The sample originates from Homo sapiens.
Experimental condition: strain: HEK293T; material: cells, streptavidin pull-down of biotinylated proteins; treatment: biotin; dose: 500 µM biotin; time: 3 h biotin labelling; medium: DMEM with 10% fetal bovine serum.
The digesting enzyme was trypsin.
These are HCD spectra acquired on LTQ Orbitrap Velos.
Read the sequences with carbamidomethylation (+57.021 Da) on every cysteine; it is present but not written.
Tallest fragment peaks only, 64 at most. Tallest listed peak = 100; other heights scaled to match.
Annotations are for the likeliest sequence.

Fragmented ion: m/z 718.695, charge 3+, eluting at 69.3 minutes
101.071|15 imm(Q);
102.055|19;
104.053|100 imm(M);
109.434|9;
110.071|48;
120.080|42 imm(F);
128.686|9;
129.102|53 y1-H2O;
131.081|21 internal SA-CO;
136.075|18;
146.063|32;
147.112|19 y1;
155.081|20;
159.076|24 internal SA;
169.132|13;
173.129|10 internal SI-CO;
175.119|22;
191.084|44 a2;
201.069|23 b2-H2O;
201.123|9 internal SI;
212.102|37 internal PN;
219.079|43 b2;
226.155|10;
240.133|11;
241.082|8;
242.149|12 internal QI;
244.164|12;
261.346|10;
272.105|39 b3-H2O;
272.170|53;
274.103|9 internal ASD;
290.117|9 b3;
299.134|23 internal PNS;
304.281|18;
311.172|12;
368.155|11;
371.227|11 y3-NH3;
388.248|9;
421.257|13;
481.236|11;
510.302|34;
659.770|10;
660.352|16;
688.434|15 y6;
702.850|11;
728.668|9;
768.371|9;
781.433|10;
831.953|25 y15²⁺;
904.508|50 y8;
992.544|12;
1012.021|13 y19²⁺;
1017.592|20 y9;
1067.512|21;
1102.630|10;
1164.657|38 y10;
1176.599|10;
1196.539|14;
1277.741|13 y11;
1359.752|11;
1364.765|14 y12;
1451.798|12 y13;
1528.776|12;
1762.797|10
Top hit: MSASDPNSSIFLTDTAKQIK
Confidence in the match: very high, 99%
PTMs: none | Matched intensity: 57% | Backbone bonds with an ion: 12 of 19 | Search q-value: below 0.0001 | Source protein: Tryptophan--tRNA ligase, cytoplasmic (WARS1, P23381) | Protein's organism: Homo sapiens | Neutral mass: 2153.063 Da | Residues the ladder does not order: S4-D5, P6-N7, T13-D14, T15-I19